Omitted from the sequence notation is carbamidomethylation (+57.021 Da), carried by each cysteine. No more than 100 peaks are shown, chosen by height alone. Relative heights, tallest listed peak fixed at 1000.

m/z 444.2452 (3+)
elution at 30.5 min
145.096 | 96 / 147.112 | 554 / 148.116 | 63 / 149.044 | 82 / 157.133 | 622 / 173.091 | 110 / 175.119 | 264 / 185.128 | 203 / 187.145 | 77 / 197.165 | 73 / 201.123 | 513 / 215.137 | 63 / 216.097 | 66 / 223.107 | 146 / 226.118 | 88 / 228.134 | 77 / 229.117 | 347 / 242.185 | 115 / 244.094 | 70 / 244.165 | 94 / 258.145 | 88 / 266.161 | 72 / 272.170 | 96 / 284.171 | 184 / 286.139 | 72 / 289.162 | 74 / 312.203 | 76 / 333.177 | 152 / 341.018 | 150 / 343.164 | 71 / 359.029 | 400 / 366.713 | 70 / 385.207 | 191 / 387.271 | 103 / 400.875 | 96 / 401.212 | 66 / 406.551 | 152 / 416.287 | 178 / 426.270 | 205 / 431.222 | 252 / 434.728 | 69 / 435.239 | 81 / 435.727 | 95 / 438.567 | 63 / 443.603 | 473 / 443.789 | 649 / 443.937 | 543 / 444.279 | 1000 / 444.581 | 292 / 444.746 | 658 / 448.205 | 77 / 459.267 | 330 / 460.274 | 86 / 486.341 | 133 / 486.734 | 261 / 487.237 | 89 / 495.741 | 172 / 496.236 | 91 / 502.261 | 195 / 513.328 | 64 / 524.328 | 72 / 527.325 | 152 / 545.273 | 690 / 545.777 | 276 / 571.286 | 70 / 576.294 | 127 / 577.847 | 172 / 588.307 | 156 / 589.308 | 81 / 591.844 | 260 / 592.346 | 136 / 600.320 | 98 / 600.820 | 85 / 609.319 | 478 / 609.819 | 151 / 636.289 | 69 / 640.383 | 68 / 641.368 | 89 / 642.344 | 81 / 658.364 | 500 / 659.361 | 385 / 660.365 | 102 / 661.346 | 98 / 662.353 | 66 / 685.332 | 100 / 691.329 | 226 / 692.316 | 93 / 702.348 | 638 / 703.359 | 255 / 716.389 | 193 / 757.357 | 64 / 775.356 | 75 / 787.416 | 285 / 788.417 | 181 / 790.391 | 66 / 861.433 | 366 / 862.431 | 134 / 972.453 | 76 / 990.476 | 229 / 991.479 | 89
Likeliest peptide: LKVEGLDKDGEK, probability 99%
Elemental formula: C57H99N15O21
Monoisotopic mass: 1329.7140 Da
Precursor mass error: -0.2 ppm
Intensity explained: 27%
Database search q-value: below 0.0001
Measured neutral mass: 1329.714 Da
Residues whose order the peaks leave open: G10-E11
What each peak is: 147.112: y1, 333.177: y3, 448.205: y4, 576.294: y5, 691.329: y6, 861.433: y8, 431.222: y8++, 990.476: y9, 495.741: y9++, 545.273: y10++, 609.319: y11++, 406.551: y11+++, 242.185: b2, 527.325: b5, 258.145: y2-H2O, 972.453: y9-H2O, 486.734: y9-H2O++, 600.320: y11-H2O++, 438.567: prec-NH3+++, 286.139: int(VEG), 148.116: y1 13C, 487.237: y9-H2O++ 13C, 545.777: y10++ 13C, 600.820: y11-H2O++ 13C, 609.819: y11++ 13C, 862.431: y8 13C, 991.479: y9 13C

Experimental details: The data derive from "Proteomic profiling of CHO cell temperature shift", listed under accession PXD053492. organism=Cricetulus griseus. Recorded for this sample: strain: CHO-K1 (monoclonal antibody producing); material: cells; medium: SFM-II; treatment: temperature shift to 31 °C. Protease used: trypsin. The fragmentation method was HCD, and the measurements were made on Orbitrap Eclipse.